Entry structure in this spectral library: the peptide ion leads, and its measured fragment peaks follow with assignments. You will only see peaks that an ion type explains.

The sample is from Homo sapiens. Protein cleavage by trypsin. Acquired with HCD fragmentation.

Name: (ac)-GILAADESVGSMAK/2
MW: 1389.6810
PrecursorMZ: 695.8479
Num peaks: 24
129.102 14 y1-H2O+
130.086 7 y1-NH3+
147.113 11 y1+
185.129 21 a2+
200.139 3 y2-H2O+
213.123 62 b2+
218.150 13 y2+
245.077 3 int. DE
298.213 19 a3+
326.207 100 b3+
349.190 9 y3+
371.194 2 int. LAAD
397.244 38 b4+
436.223 17 y4+
468.282 6 b5+
475.235 3 y5-H2O+
493.244 22 y5+
592.313 11 y6+
679.344 14 y7+
790.376 3 y8-H2O+
808.386 9 y8+
923.416 14 y9+
994.451 20 y10+
1065.488 14 y11+
Confidence: near certain, 99%